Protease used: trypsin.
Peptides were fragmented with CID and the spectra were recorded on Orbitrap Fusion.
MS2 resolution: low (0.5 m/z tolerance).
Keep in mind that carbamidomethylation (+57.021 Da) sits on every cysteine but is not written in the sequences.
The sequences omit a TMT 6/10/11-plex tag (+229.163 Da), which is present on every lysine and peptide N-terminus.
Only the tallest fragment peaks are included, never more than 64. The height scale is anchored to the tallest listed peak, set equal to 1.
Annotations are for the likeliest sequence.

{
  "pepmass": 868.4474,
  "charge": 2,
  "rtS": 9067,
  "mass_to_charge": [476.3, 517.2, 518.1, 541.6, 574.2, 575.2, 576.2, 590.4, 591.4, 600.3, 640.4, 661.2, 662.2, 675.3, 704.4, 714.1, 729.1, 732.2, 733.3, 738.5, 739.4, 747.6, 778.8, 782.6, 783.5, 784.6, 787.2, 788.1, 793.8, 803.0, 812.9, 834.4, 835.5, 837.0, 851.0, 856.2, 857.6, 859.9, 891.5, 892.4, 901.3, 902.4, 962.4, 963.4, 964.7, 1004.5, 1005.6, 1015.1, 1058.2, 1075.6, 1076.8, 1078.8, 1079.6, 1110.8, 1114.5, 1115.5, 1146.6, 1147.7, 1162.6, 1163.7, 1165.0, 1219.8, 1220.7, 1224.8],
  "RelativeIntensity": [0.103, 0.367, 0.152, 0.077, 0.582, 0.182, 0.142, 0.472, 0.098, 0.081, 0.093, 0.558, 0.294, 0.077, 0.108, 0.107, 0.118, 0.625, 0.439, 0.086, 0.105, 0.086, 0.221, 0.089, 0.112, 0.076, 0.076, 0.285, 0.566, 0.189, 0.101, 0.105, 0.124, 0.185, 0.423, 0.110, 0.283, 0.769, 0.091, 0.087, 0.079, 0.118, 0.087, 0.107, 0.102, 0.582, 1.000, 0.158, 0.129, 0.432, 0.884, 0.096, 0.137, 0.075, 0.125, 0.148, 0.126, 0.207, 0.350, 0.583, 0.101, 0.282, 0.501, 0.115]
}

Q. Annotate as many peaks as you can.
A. 476.3 b(2); 517.2 y(5); 518.1 y(5)+i; 574.2 y(6); 575.2 y(6)+i; 590.4 b(3); 591.4 b(3)+i; 661.2 y(7); 662.2 y(7)+i; 732.2 y(8); 834.4 b(5); 859.9 parent-H2O²⁺; 891.5 b(6); 902.4 y(10); 1004.5 b(7); 1075.6 b(8); 1146.6 y(12); 1162.6 b(9); 1219.8 b(10)

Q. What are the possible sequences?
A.
- FVNPFGLASGPGTEN 99%

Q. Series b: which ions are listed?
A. b2, b3, b5, b6, b7, b8, b9 and b10.

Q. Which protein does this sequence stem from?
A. dihydropyrimidine dehydrogenase (NADP(+)) (PAPYR_2780, A0ABQ8UP25), residues 534 to 548.

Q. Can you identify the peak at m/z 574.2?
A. m/z: 574.2 | Ion: y(6) | Description: the last 6 residues (GPGTEN), charge 1+